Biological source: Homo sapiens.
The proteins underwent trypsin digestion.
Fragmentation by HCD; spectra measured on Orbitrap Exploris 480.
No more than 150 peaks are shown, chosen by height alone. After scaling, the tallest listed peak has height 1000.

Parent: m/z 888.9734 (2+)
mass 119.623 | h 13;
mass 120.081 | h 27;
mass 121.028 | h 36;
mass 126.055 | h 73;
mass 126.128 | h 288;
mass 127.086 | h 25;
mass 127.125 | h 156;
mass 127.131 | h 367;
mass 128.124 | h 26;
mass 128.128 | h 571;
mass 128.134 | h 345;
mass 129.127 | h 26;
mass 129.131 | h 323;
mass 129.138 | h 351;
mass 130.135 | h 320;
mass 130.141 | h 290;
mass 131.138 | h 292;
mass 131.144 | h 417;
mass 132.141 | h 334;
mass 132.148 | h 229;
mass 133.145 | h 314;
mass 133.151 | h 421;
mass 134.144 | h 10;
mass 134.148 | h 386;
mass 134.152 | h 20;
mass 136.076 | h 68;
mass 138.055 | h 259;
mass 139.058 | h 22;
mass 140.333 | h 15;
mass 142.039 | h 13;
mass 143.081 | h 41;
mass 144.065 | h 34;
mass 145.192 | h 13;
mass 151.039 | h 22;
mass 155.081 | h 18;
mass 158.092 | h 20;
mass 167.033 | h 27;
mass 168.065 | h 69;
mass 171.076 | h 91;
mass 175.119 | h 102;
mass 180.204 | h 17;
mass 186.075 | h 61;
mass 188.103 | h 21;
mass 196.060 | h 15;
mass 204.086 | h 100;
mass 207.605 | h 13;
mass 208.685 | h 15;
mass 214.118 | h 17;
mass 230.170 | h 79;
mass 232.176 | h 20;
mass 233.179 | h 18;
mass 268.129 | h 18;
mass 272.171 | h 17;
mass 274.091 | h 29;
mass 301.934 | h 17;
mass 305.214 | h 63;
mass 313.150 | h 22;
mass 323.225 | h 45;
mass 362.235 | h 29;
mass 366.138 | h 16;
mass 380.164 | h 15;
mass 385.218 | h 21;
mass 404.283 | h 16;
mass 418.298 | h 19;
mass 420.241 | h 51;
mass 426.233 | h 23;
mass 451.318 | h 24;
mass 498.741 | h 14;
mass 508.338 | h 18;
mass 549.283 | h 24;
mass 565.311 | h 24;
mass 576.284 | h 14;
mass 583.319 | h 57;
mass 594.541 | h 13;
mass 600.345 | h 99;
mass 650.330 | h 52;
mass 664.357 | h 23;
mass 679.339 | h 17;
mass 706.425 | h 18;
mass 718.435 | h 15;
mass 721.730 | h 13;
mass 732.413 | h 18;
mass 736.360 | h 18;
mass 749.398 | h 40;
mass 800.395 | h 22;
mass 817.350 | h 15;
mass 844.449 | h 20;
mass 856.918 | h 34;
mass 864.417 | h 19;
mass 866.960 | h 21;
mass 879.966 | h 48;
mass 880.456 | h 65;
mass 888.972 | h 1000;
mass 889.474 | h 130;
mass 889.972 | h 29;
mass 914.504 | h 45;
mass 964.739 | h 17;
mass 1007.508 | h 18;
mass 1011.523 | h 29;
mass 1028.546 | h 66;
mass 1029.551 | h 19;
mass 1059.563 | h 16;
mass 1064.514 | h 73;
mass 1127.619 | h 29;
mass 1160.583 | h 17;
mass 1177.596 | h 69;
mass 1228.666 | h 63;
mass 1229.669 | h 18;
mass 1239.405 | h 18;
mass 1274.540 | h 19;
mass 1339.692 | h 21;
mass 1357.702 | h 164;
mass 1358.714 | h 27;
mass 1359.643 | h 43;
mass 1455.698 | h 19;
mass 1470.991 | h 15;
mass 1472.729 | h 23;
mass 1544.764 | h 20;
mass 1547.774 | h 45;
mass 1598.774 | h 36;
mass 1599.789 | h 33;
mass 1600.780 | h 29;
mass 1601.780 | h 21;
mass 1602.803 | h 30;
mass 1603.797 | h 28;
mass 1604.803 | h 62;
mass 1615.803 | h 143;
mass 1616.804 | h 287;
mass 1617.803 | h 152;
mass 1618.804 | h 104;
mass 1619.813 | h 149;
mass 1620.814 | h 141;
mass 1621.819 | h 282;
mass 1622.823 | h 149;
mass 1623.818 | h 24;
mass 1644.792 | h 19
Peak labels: 175.119: y1; 600.345: y5; 914.504: y8; 1028.546: y9; 1127.619: y10; 1228.666: y11; 1357.702: y12; 420.241: b1; 549.283: b2; 650.330: b3; 749.398: b4; 1064.514: b7; 1177.596: b8; 158.092: y1-17; 385.218: y3-17; 583.319: y5-17; 1011.523: y9-17; 1339.692: y12-18; 1160.583: b8-17; 879.966: precursor-18(2+); 880.456: precursor-17(2+); 888.972: precursor(2+); 313.150: int. PTN; 426.233: int. NIPT; 305.214: tag ion; 126.128: reporter; 127.125: reporter; 127.131: reporter; 128.124: reporter; 128.128: reporter; 128.134: reporter; 129.127: reporter; 129.131: reporter; 129.138: reporter; 130.135: reporter; 130.141: reporter; 131.138: reporter; 131.144: reporter; 132.141: reporter; 132.148: reporter; 133.145: reporter; 133.151: reporter; 134.144: reporter; 134.148: reporter; 134.152: reporter; 889.474: precursor(2+) iso1; 889.972: precursor(2+) iso2; 1029.551: y9 iso1; 1229.669: y11 iso1; 1358.714: y12 iso1
Best hit: [TMTpro]-DETVNSNIPTNLR
Confidence in the match: 99%
Mods: a TMTpro tag on the N-terminus | Explained intensity: 68% | Bonds covered: 8 of 12 | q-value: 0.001 | Protein match: Fibrinogen beta chain (FGB, P02675) | Residues: 184-196 | Precursor neutral mass: 1775.932 Da | Order not fixed by the main ion series: S6-N7, P9-L12